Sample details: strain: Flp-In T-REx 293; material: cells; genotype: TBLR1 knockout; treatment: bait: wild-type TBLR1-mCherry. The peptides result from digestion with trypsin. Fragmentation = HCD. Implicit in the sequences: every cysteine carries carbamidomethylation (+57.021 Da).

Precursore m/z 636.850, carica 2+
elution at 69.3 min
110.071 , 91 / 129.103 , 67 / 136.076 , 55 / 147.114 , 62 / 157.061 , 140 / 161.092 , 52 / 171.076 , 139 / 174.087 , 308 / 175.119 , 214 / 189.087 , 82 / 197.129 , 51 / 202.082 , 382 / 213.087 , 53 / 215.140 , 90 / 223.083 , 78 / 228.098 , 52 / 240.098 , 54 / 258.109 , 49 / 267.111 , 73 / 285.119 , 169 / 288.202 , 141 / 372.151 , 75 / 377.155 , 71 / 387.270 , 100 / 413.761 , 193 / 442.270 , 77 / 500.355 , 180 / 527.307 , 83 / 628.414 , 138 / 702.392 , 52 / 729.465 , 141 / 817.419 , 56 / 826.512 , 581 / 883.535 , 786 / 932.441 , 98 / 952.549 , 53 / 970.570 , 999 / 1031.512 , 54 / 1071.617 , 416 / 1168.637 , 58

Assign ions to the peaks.
internal-ST-CO 161.092
internal-ST-H2O 171.076
a2 174.087
y1 175.119
internal-ST 189.087
b2 202.082
b3-H2O 285.119
y2 288.202
b4-H2O 372.151
y3 387.270
y7++ 413.761
y8++ 442.270
y4 500.355
y10-H2O++ 527.307
y5 628.414
y6 729.465
y7 826.512
y8 883.535
y9-H2O 952.549
y9 970.570
y10 1071.617

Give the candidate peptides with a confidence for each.
NSTSGPTQLVLR (near certain, 99%)

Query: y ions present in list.
y1, y2, y3, y4, y5, y6, y7, y8, y9 and y10.

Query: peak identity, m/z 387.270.
m/z: 387.270 | Ion: y3 | Description: the last 3 residues (VLR), charge 1+

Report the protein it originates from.
F-box-like/WD repeat-containing protein TBL1XR1 (Tbl1xr1, Q8BHJ5), residues 201 to 212.